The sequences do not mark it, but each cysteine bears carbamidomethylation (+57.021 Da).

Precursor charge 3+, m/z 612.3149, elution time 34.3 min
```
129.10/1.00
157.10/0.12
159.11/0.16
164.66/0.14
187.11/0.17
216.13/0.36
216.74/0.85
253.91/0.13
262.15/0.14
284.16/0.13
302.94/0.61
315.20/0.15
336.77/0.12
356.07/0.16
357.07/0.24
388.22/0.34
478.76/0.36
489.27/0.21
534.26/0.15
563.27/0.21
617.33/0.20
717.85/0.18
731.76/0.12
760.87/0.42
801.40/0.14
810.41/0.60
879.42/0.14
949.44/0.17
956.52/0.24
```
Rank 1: SKVSSQFDPNKQTPSGK (confidence 0.90)
Mods: none; Elemental formula: C78H127N23O28; Monoisotopic mass: 1833.9221 Da; Intensity explained: 54%; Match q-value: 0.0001; Taxon: Homo sapiens; Observed mass: 1833.923 Da
Matched peaks: 129.10 -> y1-H2O+, 187.11 -> y2-NH3+, 216.13 -> b2+, 315.20 -> b3+, 388.22 -> y4+, 478.76 -> y9++, 489.27 -> b5+, 617.33 -> b6+, 760.87 -> y14++, 801.40 -> y15-H2O++, 810.41 -> y15++, 879.42 -> b8+, 956.52 -> y9+

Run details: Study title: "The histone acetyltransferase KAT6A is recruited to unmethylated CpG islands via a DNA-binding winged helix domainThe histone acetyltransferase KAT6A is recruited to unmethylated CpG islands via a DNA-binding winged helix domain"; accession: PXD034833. Species of origin: Homo sapiens. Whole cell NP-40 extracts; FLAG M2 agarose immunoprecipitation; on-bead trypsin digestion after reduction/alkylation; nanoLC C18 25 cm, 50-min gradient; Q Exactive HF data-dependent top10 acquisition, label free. Sample details: strain: HEK293; material: cells; extract: FLAG immunoprecipitation. Digest: trypsin. The fragmentation method was HCD, and the measurements were made on Q Exactive HF.